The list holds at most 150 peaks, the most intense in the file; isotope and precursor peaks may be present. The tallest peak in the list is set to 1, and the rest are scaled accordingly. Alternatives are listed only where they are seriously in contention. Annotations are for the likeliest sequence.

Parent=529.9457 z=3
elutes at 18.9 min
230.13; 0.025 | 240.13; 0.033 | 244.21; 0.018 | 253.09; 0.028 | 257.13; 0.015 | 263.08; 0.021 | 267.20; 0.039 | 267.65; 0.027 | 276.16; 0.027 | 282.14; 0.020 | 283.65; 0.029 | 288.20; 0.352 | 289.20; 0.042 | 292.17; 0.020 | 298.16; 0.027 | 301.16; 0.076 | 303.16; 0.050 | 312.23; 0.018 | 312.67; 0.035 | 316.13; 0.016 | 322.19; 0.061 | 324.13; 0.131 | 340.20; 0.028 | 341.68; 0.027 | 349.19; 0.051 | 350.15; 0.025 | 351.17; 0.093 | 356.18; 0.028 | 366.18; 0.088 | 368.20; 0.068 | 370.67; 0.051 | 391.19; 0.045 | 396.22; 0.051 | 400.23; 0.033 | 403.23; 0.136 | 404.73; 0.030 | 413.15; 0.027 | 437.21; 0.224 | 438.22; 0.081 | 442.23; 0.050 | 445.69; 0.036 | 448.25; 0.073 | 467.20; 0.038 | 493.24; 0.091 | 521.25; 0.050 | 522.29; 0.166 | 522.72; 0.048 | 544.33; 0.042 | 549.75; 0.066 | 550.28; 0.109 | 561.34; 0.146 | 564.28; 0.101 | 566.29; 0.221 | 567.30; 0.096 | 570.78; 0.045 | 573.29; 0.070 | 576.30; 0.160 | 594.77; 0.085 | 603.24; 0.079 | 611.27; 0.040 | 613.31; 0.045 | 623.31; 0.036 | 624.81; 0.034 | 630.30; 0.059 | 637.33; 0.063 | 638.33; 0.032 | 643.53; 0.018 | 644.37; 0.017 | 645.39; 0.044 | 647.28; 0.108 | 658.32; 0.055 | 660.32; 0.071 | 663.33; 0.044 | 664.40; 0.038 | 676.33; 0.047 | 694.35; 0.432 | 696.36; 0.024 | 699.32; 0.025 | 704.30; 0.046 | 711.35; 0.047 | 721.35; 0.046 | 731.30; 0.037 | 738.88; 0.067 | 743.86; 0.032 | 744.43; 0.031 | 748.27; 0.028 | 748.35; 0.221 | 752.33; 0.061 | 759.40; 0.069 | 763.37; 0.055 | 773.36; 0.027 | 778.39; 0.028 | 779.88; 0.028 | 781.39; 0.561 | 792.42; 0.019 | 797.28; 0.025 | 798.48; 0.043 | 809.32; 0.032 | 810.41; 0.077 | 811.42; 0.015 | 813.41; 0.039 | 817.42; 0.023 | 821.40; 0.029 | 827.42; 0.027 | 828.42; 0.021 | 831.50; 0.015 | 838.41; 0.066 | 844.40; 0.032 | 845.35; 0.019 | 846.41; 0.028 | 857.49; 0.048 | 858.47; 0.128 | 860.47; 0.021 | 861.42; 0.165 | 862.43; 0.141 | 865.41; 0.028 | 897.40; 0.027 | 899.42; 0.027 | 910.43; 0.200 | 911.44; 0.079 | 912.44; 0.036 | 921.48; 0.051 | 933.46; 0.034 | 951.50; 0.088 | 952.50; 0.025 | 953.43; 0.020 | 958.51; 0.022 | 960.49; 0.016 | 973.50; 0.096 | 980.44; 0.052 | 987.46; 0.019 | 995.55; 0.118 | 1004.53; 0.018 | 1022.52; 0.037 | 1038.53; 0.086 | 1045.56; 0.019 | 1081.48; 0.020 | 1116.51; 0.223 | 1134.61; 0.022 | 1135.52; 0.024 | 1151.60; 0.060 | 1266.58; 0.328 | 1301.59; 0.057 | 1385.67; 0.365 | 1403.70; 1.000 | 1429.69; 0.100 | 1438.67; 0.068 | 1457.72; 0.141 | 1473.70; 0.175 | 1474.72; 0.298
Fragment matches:
288.20,y2 +IR
403.23,y3 +D
566.29,y4 +Y
283.65,y4++
637.33,y5 +A
694.35,y6 +G
781.39,y7 +S
391.19,y7++
910.43,y8 +E
1038.53,y9 +K
1151.60,y10 +I
576.30,y10++
1403.70,y12 +HD
1474.72,y13 +A
322.19,b3 +IAH
437.21,b4 +D
951.50,b9
1022.52,b10 +A
676.33,y6-H2O
763.37,y7-H2O
624.81,y11-H2O++
1385.67,y12-H2O
1457.72,y13-NH3
1004.53,b10-H2O
253.09,HD internal
324.13,AHD internal
366.18,HDI internal
289.20,y2 iso1
911.44,y8 iso1
912.44,y8 iso2
952.50,b9 iso1
Top hit: IAHDIKESGAYDIR
Posterior probability: 0.99
Formula: C69H110N20O23
Calculated monoisotopic mass: 1586.8053 Da
Explained intensity: 44%
Bond coverage: 12 of 13
Precursor neutral mass: 1586.815 Da
Order not fixed by the main ion series: I13-R14

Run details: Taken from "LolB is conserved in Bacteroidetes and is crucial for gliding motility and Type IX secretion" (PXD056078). Sample species: Flavobacterium johnsoniae. Protein cleavage by trypsin. Analysis was carried out on timsTOF Pro.